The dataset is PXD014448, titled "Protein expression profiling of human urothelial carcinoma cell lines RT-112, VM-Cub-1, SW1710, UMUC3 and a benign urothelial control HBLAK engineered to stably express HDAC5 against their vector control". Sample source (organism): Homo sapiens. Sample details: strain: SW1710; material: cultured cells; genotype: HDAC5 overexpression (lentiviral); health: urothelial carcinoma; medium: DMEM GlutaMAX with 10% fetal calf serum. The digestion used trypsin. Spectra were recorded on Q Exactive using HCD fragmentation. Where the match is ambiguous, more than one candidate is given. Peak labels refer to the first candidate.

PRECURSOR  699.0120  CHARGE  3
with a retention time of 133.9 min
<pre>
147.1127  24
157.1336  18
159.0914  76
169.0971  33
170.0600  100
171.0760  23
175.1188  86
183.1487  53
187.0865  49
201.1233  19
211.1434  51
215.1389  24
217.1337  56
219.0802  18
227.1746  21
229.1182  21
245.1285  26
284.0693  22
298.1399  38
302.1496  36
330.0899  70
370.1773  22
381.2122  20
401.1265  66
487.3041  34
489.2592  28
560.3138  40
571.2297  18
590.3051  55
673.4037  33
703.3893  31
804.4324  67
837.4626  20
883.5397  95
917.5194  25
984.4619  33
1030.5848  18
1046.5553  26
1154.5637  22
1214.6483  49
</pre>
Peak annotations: y1 +R = 175.1188; y3 +WQ = 489.2592; y3(2+) = 245.1285; y4 +T = 590.3051; y5 +L = 703.3893; y6 +T = 804.4324; y7 +I = 917.5194; y8 +E = 1046.5553; y10 +PA = 1214.6483; b2 +C[Pyro-carbamidomethyl]W = 330.0899; b3 +A = 401.1265; b5 +LG = 571.2297; int. PAE = 298.1399; imm(W) = 159.0914
Candidate sequences:
1) C[Pyro-carbamidomethyl]WALGFYPAEITLTWQR (75%)
Measured neutral mass: 2094.014 Da